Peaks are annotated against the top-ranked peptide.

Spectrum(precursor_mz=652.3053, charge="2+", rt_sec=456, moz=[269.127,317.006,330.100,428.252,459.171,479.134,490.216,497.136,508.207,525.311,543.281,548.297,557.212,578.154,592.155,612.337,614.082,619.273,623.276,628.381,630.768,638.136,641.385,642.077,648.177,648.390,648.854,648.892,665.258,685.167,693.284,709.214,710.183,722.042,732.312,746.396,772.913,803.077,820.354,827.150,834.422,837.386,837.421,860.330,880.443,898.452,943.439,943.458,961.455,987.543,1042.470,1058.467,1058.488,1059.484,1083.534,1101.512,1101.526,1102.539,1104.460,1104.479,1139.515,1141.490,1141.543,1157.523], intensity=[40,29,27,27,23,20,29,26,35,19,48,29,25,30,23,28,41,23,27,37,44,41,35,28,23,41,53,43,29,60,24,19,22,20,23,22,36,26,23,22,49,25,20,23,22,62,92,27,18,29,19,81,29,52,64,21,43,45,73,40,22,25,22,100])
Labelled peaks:
490.22 y4
612.34 b6
943.44 b9
1058.47 b10
1139.52 b11-H2O
Matches:
1. AKPEVSSDEDVQ	0.99
Molecular formula: C53H86N14O24
Monoisotopic mass: 1302.5939 Da
Precursor error: +1.6 ppm
Share of listed intensity explained: 11%
Backbone bonds with an ion: 4 of 11
Protein: Trifunctional enzyme subunit alpha, mitochondrial (Hadha, Q8BMS1)
Residues: 663-674
Precursor neutral mass: 1302.596 Da
Order taken from the database: A1-S6, S7-D8, V11-Q12

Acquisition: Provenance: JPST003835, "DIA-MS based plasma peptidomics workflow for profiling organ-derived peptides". Taxon: Mus musculus. Recorded for this sample: material: liver; extract: endogenous peptide extract. No protease step here; the peptides were measured undigested. Instrument | timsTOF HT.